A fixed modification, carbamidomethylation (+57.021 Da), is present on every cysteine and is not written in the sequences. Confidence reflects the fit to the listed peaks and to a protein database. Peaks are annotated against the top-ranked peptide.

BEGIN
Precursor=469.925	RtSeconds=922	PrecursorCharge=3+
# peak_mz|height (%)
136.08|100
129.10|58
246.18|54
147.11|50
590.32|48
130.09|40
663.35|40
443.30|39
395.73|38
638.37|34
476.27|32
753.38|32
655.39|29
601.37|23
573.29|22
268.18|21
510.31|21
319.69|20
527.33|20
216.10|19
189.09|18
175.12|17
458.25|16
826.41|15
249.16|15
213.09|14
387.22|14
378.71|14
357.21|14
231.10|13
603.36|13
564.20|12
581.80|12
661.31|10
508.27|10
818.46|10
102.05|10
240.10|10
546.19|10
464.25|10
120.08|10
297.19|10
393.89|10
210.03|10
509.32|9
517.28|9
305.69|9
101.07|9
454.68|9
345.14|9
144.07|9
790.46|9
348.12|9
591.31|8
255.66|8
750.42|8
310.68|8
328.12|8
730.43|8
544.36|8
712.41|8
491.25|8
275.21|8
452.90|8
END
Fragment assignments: 147.11 = y1 +K; 246.18 = y2 +V; 476.27 = y4 +TE; 590.32 = y5 +N; 753.38 = y6 +Y; 527.33 = b4; 655.39 = b5 +Q; 818.46 = b6 +Y; 517.28 = b8++ +NT; 581.80 = b9++ +E; 129.10 = y1-H2O; 130.09 = y1-NH3; 357.21 = y3-H2O; 573.29 = y5-NH3; 268.18 = b2-NH3; 509.32 = b4-H2O; 510.31 = b4-NH3; 255.66 = b4-NH3++; 638.37 = b5-NH3; 319.69 = b5-NH3++; 508.27 = b8-H2O++; 790.46 = a6; 464.25 = p-NH3+++; 213.09 = int TE-H2O; 216.10 = int NT; 231.10 = int TE; 345.14 = int NTE; 101.07 = imm Q; 102.05 = imm E; 136.08 = imm Y
Leading candidate: KRIEQYNTEVK
Estimated probability: 0.99
Mods: none
Molecular formula: C61H102N18O20
Calculated mass: 1406.7518 Da
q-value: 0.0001
Neutral mass: 1406.753 Da

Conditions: The sample derives from Lathyrus oleraceus. Recorded for this sample: material: chloroplast membrane fraction; extract: sucrose gradient membrane fraction, in-gel tryptic digest. The proteins were cleaved with trypsin. Tandem mass spectra were obtained on Orbitrap Eclipse.